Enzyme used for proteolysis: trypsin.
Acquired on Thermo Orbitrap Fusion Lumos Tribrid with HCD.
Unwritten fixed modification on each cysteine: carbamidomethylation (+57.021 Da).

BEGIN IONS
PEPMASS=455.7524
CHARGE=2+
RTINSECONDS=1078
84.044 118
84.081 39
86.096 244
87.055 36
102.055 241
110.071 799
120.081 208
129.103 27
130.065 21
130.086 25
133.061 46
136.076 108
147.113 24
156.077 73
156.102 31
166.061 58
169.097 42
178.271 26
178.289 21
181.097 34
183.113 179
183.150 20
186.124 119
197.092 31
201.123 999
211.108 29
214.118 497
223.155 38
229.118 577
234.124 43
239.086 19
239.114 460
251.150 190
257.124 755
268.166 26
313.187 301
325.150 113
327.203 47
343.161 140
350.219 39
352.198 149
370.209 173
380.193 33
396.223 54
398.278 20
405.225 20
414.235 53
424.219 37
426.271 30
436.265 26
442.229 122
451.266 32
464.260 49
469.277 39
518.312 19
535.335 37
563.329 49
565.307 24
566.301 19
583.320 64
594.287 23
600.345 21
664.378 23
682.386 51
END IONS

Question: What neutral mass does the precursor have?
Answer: Result 909.490 Da; calc: (m/z − 1.00728) × 2.

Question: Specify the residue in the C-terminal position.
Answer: Threonine, symbol T.

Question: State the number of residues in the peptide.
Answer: The peptide has 8 residues.

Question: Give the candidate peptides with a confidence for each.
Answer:
  VEVNVIHT, probability 99%

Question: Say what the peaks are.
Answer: y2 = 257.12, y3 = 370.21, y4 = 469.28, y5 = 583.32, y6 = 682.39, b2 = 229.12, b4 = 442.23, b7(2+) = 396.22, y1-H2O = 102.06, y2-H2O = 239.11, y3-H2O = 352.20, y4-H2O = 451.27, y5-H2O = 565.31, y6-H2O = 664.38, b2-H2O = 211.11, b4-H2O = 424.22, a2 = 201.12, a4 = 414.24, int(VN-CO) = 186.12, int(VN) = 214.12, int(IH-CO) = 223.16, int(IH) = 251.15, int(VNV) = 313.19, int(EVN-H2O) = 325.15, int(NVI) = 327.20, int(EVN) = 343.16, int(VIH) = 350.22, int(VNVI) = 426.27, int(NVIH) = 464.26, immonium E-H2O = 84.04, immonium L/I = 86.10, immonium N = 87.06, immonium H = 110.07

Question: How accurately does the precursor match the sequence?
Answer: Theoretical m/z 455.7533; mass error -1.9 ppm.

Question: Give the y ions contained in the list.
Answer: y2, y3, y4, y5 and y6.

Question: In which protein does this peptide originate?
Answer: Calsyntenin-1 (CLSTN1, O94985), residues 808 to 815.